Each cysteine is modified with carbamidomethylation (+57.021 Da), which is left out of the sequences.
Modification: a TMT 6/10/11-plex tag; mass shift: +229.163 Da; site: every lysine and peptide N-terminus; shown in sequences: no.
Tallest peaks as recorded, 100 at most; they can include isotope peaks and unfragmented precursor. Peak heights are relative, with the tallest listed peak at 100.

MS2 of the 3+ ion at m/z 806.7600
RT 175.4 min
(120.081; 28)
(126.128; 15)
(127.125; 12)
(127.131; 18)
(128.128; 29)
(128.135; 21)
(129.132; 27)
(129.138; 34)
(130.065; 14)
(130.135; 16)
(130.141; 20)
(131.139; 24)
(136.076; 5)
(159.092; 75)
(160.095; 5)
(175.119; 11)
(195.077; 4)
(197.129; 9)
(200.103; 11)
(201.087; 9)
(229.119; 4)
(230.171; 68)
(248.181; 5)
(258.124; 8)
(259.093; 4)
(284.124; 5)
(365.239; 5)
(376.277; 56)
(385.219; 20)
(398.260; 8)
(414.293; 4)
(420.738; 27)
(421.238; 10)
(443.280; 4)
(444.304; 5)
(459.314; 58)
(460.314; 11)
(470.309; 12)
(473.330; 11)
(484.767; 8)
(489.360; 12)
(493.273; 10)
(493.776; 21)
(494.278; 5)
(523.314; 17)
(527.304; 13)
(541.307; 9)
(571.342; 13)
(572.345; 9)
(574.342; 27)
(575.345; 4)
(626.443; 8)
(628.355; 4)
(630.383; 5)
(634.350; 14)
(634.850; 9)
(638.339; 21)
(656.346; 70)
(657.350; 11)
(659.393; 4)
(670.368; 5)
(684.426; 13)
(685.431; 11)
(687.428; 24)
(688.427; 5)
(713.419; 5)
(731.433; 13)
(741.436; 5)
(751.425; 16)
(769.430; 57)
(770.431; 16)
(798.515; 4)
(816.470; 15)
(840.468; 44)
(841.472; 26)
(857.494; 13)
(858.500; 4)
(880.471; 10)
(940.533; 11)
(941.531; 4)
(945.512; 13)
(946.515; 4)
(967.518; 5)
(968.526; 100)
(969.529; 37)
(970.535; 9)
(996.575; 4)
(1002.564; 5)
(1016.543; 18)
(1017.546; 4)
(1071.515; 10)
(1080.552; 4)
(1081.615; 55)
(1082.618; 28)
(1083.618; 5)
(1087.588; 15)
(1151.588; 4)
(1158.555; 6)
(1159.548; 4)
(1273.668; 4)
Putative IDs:
#1 PAEELAQLWAAEELDM[Oxidation]K, probability 0.99
Modifications: oxidation on M16
Molecular formula: C102[13C]8H174N22[15N]2O34S
Monoisotopic mass: 2417.2554 Da
Error: +1.1 ppm
Share of listed intensity explained: 75%
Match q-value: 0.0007
Protein's organism: Homo sapiens
Neutral mass: 2417.258 Da
Order taken from the database: P1-A2, A11-E12
Peak labels: reporter ion = 126.13 | reporter ion = 127.13 | reporter ion = 127.13 | reporter ion = 128.13 | reporter ion = 128.14 | reporter ion = 129.13 | reporter ion = 129.14 | reporter ion = 130.14 | reporter ion = 130.14 | reporter ion = 131.14 | immonium W = 159.09 | immonium W M+1 = 160.10 | internal AQ = 200.10 | internal AE = 201.09 | internal LD = 229.12 | whole tag = 230.17 | internal WA = 258.12 | internal EE = 259.09 | y1 = 376.28 | b2 = 398.26 | y2-CH4SO = 459.31 | y2-CH4SO M+1 = 460.31 | y2 = 523.31 | b3 = 527.30 | y3-CH4SO = 574.34 | y3-CH4SO M+1 = 575.35 | a4 = 628.36 | y3 = 638.34 | b4 = 656.35 | b4 M+1 = 657.35 | y4-CH4SO = 687.43 | y4-CH4SO M+1 = 688.43 | a5 = 741.44 | y4 = 751.43 | b5 = 769.43 | b5 M+1 = 770.43 | y5-CH4SO = 816.47 | b6 = 840.47 | b6 M+1 = 841.47 | y5 = 880.47 | a7 = 940.53 | a7 M+1 = 941.53 | y6-CH4SO = 945.51 | y6-CH4SO M+1 = 946.52 | b7 = 968.53 | b7 M+1 = 969.53 | b7 M+2 = 970.54 | y7-CH4SO = 1016.54 | y7-CH4SO M+1 = 1017.55 | y7 = 1080.55 | b8 = 1081.62 | b8 M+1 = 1082.62 | b8 M+2 = 1083.62 | y8-CH4SO = 1087.59 | y8 = 1151.59 | y9-CH4SO = 1273.67

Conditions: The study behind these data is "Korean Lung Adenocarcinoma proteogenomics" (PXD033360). The biological material was derived from Homo sapiens. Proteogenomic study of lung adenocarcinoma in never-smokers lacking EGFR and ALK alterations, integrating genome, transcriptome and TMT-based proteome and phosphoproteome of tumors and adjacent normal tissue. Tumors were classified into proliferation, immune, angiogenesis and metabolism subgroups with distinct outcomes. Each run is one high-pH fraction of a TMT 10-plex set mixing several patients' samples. Sample conditions: material: lung tissue; clinical group: never-smoker lung adenocarcinoma without EGFR or ALK alteration; extract: tryptic peptides, high-pH reversed-phase fraction, global proteome; fraction: 6. Proteins were proteolysed with trypsin. Spectra from Q Exactive, fragmentation method HCD.